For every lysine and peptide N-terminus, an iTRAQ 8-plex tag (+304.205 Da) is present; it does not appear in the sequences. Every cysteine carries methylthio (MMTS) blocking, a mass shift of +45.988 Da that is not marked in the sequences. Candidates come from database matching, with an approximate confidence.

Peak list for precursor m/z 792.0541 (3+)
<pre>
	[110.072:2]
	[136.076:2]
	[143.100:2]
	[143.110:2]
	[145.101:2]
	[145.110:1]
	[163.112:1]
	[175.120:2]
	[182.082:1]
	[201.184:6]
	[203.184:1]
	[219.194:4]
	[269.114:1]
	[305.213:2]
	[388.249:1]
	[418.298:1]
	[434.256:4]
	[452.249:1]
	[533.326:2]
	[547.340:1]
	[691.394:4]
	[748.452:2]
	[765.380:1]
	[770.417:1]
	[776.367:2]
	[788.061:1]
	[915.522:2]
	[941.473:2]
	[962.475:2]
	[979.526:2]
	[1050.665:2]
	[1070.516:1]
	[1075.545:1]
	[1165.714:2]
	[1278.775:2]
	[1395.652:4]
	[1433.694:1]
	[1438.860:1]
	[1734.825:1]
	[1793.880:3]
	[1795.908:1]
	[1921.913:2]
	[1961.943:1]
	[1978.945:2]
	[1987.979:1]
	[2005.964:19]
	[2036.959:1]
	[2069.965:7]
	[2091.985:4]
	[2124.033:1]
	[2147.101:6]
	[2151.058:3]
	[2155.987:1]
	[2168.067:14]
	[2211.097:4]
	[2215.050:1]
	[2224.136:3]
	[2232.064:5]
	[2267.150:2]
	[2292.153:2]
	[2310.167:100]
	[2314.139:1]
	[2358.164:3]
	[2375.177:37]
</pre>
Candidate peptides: {"M[+15.9949]ELERPGGNEITRGGSTSY": "90%"}
PTMs: oxidation on M1
Explained intensity: 8%
Protein: Fibrinogen alpha chain (FGA, P02671)
Location: 259-277
Measured neutral mass: 2373.140 Da
Residues whose order the peaks leave open: L3-R5, P6-N9, I11-T17
Peak identities:
- 136.076: imm(Y)
- 182.082: y1
- 269.114: y2
- 305.213: tag ion
- 452.249: b1
- 765.380: b11-NH3^2+
- 915.522: b5-CH4SO
- 941.473: y9
- 979.526: b5
- 1070.516: y10
- 1395.652: y14
- 1433.694: b10
- 1793.880: y17
- 1987.979: b16-NH3

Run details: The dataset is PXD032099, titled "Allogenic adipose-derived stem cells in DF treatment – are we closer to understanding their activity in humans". The sample analysed here came from Homo sapiens. Experimental condition: material: wound scraping; clinical group: neuropathic diabetic foot ulcer. The protease used was trypsin. Instrument | Q Exactive. Note that fragments of known charge are reported as if singly charged.